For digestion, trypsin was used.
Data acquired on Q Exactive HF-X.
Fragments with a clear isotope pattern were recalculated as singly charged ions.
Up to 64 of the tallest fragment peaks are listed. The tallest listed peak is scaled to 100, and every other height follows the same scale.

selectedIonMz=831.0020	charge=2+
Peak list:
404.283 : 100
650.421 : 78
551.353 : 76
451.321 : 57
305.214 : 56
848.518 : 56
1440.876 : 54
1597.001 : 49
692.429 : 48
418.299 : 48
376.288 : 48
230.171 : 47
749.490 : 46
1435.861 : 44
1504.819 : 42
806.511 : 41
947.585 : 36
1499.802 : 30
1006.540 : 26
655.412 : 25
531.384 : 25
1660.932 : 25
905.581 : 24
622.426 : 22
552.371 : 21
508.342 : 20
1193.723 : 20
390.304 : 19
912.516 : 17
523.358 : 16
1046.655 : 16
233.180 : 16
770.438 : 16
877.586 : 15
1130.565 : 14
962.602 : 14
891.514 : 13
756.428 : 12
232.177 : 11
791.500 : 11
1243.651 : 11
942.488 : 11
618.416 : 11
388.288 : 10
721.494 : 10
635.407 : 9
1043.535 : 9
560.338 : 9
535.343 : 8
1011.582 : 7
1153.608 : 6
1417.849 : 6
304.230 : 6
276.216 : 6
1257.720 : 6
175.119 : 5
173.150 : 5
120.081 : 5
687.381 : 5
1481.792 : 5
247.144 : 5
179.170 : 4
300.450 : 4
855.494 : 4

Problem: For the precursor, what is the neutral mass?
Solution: 1659.989 Da, which is the difference m/z − 1.00728 multiplied by 2.

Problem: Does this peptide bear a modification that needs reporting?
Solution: Yes, a TMTpro tag on the N-terminus, oxidation on M8 and a TMTpro tag on K10.

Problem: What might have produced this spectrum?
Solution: (+304.21)-VFVVGVGM(+15.99)TK(+304.21)
P(correct): 0.99
Not ruled out: nothing close

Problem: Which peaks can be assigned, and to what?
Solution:
120.081 → immonium F
305.214 → tag ion
376.288 → a1
404.283 → b1
451.321 → y1
523.358 → a2
535.343 → y2-NH3
551.353 → b2
552.371 → y2
622.426 → a3
635.407 → y3-CH4SO
650.421 → b3
692.429 → y4-CH4SO
721.494 → a4
749.490 → b4
756.428 → y4
791.500 → y5-CH4SO
806.511 → b5
848.518 → y6-CH4SO
855.494 → y5
877.586 → a6
905.581 → b6
912.516 → y6
947.585 → y7-CH4SO
962.602 → b7
1011.582 → y7
1046.655 → y8-CH4SO
1193.723 → y9-CH4SO
1257.720 → y9

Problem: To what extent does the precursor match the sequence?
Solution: Expected m/z 831.0012; deviation +0.9 ppm.